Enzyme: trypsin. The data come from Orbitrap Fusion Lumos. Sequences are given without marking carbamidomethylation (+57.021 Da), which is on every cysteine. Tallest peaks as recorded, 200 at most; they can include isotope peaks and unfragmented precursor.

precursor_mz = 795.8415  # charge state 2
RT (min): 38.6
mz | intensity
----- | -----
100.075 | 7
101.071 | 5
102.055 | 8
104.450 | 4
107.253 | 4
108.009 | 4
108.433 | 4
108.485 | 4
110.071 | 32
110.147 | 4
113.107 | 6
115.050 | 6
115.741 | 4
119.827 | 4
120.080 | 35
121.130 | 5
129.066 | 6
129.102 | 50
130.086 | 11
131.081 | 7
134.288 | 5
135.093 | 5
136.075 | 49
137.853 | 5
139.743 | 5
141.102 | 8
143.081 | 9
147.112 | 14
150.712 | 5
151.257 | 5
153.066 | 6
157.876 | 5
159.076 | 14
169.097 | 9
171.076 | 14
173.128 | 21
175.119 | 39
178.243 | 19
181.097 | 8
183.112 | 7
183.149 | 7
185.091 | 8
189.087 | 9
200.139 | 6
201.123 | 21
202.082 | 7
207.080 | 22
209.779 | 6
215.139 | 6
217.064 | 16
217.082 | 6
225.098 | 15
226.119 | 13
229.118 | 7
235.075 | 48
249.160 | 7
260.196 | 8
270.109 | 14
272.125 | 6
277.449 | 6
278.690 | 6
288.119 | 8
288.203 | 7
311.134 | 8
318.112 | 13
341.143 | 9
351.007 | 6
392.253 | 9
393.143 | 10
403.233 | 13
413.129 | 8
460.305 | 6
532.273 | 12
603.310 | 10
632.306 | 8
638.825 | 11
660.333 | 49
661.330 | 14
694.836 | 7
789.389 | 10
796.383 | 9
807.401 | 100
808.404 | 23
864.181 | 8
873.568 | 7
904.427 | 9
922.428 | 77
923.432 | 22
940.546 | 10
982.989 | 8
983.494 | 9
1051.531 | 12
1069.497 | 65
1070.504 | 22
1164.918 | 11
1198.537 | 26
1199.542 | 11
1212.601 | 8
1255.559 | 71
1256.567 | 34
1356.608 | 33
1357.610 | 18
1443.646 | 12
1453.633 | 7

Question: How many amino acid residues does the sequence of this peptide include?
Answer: Residues: 14.

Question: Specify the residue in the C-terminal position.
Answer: Arginine, R.

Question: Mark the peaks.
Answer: [(175.12, "y(1)"), (403.23, "y(3)"), (532.27, "y(4)"), (603.31, "y(5)"), (660.33, "y(6)"), (807.40, "y(7)"), (922.43, "y(8)"), (1069.50, "y(9)"), (1198.54, "y(10)"), (1255.56, "y(11)"), (1356.61, "y(12)"), (1443.65, "y(13)"), (235.08, "b(2)"), (393.14, "b(4)"), (789.39, "y(7)-H2O"), (171.08, "b(2)-CH4SO"), (217.06, "b(2)-H2O"), (272.13, "b(3)-CH4SO"), (318.11, "b(3)-H2O"), (207.08, "a(2)"), (101.07, "GA-CO internal"), (129.07, "GA internal"), (131.08, "TG-CO internal"), (159.08, "TG internal"), (189.09, "ST internal"), (201.12, "EV-CO internal"), (229.12, "EV internal"), (270.11, "TGE-H2O internal"), (288.12, "TGE internal"), (102.06, "immonium E"), (120.08, "immonium F"), (661.33, "y(6) isotope"), (808.40, "y(7) isotope"), (923.43, "y(8) isotope"), (1070.50, "y(9) isotope"), (1199.54, "y(10) isotope"), (1256.57, "y(11) isotope"), (1357.61, "y(12) isotope")]

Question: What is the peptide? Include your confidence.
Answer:
  M[Oxidation]STGEFDFGAEVER	0.99

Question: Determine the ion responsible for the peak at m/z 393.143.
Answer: The identity of the m/z 393.143 peak is b(4): the first 4 residues (MSTG), charge 1+.

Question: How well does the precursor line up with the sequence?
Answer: With a calculated m/z of 795.8407, the error comes to +1.0 ppm.

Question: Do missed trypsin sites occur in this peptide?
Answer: The peptide contains none.

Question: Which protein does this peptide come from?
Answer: Por secretion system protein (CLI71_08115, A0A2A6EF27), residues 357 to 370; number of other genes with the same peptide: 13.